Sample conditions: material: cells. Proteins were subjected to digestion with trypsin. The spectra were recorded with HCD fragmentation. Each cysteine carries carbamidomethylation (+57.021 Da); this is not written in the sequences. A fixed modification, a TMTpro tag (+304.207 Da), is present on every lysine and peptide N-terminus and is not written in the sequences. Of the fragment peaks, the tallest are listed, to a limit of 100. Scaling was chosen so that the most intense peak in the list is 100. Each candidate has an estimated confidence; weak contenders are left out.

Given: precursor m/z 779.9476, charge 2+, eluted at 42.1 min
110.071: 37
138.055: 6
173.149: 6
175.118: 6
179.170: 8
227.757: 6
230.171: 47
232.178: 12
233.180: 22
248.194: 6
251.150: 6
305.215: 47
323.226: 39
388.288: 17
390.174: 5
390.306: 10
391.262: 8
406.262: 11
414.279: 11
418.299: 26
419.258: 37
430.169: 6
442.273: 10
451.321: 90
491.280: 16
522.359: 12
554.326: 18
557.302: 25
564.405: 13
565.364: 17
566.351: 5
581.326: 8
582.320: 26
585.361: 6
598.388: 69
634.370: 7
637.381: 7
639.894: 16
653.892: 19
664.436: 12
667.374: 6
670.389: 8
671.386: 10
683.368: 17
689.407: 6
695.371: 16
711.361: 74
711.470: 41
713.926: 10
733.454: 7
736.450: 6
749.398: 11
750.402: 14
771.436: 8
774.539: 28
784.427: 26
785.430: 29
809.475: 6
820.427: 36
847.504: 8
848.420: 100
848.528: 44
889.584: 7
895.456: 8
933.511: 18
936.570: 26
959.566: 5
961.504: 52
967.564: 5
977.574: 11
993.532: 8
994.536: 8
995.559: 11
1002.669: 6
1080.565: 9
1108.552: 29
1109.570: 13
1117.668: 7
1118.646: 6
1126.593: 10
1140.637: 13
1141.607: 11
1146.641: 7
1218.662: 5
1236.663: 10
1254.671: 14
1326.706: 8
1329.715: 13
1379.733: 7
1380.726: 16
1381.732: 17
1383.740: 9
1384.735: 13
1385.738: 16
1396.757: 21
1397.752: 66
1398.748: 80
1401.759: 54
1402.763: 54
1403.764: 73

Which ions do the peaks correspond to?
imm(H) 110.071; whole tag 305.215; a1 391.262; b1 419.258; internal-YEH 430.169; y1 451.321; a2 554.326; b2 582.320; y2 598.388; a3 683.368; b3 711.361; y3 711.470; p-NH3²⁺ 771.436; a4 820.427; b4 848.420; y4 848.528; a5 933.511; y5-H2O 959.566; b5 961.504; y5 977.574; y6 1140.637

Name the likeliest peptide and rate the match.
NYEHLFK
Probability correct: 0.99

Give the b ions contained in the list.
b1, b2, b3, b4 and b5.

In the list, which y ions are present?
y1, y2, y3, y4, y5 and y6.

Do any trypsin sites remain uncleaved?
No missed sites.